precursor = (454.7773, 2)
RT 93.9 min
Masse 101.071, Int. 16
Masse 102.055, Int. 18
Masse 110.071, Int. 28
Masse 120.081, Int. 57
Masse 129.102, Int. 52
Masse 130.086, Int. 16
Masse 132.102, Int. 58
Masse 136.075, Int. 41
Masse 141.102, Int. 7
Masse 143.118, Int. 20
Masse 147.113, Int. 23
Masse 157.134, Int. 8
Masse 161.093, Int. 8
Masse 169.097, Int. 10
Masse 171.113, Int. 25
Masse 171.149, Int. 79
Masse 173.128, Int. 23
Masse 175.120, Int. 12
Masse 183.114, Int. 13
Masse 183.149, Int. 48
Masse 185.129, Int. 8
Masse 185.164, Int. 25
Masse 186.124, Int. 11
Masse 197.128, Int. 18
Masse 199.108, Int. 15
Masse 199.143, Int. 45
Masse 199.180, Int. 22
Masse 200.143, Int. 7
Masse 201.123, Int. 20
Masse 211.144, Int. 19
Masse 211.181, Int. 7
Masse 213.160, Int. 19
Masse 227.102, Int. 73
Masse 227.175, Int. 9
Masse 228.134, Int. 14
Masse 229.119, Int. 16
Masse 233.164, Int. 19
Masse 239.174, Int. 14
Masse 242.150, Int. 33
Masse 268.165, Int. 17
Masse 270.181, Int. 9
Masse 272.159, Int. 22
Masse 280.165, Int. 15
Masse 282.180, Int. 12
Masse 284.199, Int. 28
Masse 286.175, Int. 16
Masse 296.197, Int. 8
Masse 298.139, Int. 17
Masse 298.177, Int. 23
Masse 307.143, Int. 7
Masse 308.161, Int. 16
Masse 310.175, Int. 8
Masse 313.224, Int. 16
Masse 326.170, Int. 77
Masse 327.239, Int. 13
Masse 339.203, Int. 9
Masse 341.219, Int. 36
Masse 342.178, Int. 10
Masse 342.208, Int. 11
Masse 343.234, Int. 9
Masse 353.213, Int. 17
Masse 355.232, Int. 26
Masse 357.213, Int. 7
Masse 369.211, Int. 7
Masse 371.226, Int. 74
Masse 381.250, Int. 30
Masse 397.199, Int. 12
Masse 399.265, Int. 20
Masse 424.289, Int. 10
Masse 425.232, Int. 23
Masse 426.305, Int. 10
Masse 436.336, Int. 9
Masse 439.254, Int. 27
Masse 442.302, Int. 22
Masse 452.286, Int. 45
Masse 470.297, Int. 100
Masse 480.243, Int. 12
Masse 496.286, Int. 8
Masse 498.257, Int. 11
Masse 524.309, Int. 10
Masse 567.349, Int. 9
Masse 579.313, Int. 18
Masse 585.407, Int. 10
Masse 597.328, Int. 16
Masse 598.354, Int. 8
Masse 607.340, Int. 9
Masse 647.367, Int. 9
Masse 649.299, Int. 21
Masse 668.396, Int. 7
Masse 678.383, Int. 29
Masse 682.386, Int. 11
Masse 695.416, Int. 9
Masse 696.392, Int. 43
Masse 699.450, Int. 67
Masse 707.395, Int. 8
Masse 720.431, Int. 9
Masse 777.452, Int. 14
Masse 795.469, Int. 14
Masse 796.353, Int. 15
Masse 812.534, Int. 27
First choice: unassigned
Measured neutral mass: 907.540 Da

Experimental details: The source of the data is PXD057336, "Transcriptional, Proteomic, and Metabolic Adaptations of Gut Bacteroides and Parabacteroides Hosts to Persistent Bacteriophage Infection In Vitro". The protease here was trypsin. Setup: Orbitrap Exploris 480, HCD.